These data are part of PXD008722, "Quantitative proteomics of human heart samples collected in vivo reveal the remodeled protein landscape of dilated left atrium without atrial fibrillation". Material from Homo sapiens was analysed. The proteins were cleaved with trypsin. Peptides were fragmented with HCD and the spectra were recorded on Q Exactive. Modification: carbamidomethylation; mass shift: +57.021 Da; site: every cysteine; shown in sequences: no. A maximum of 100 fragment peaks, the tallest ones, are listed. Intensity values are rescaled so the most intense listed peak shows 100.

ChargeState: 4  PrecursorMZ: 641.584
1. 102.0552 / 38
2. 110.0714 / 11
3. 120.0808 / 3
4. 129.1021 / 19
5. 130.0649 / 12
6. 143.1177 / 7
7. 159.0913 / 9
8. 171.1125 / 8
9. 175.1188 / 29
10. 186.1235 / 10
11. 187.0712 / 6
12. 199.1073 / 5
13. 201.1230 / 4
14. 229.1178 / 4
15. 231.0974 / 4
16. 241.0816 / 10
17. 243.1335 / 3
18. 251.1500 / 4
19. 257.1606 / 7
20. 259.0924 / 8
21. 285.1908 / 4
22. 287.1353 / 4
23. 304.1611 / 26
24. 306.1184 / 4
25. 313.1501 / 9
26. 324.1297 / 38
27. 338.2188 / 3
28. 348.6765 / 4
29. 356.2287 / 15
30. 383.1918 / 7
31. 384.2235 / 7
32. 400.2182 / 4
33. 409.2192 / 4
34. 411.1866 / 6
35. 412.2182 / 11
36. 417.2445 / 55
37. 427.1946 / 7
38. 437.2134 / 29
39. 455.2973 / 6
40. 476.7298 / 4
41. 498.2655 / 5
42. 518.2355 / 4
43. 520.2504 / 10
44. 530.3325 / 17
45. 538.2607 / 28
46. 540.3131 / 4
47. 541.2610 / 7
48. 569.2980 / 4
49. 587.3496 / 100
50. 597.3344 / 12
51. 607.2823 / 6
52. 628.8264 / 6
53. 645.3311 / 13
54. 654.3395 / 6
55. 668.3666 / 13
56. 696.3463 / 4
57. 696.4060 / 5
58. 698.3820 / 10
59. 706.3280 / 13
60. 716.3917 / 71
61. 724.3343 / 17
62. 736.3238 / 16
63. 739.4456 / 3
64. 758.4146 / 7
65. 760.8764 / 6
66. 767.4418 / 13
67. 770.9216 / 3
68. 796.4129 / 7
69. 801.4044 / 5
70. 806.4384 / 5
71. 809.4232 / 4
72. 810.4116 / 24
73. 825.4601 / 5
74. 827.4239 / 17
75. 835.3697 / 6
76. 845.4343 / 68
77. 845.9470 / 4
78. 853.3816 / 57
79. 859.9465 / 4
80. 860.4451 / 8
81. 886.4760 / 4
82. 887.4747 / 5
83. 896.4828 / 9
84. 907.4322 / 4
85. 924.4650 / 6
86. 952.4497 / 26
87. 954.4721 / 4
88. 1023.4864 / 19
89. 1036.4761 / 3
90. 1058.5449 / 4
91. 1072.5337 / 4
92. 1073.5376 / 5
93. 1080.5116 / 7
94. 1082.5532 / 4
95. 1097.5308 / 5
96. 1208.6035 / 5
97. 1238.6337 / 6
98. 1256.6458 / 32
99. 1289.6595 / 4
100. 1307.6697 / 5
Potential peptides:
* DAHLTWEVAGKVPTGGVEEGLLER | 99%
Molecular formula: C113H179N31O37
Monoisotopic mass: 2562.3078 Da
Explained intensity: 81%
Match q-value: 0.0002
Observed mass: 2562.307 Da
Order taken from the database: D1-A2, P13-T14
Explained peaks:
587.3496: y5
716.3917: y6
845.4343: y7
853.3816: b7
417.2445: y3
324.1297: b3
102.0552: imm(E)
1256.6458: y12
175.1188: y1
437.2134: b4
538.2607: b5
952.4497: b8
304.1611: y2
810.4116: b16^2
1023.4864: b9
530.3325: y4
827.4239: y7-18
724.3343: b6
356.2287: VAGK internal
645.3311: b12-18^2
706.3280: b6-18
412.2182: PTGGV internal
110.0714: imm(H)
241.0816: EE-18 internal
520.2504: b5-18
698.3820: y6-18
186.1235: GK internal
159.0913: imm(W)
313.1501: PTGG internal
171.1125: VA internal
259.0924: EE internal
860.4451: b17^2+i
1080.5116: b10
541.2610: PTGGVE internal
427.1946: b7^2
143.1177: VA-28 internal
257.1606: AGK internal
924.4650: b18^2
835.3697: b7-18
1238.6337: y12-18
654.3395: b12^2
628.8264: y12^2
187.0712: b2
199.1073: PT internal
1307.6697: b12
806.4384: y16^2
801.4044: b16-18^2
1208.6035: b11
400.2182: y3-17
201.1230: EV-28 internal
409.2192: a4
1058.5449: y10
859.9465: b17^2
287.1353: y2-17
231.0974: EE-28 internal
476.7298: b8^2
285.1908: GKV internal
229.1178: EV internal
696.3463: a6
306.1184: b3-18
251.1500: HL internal
1289.6595: b12-18
243.1335: LE internal
770.9216: y15^2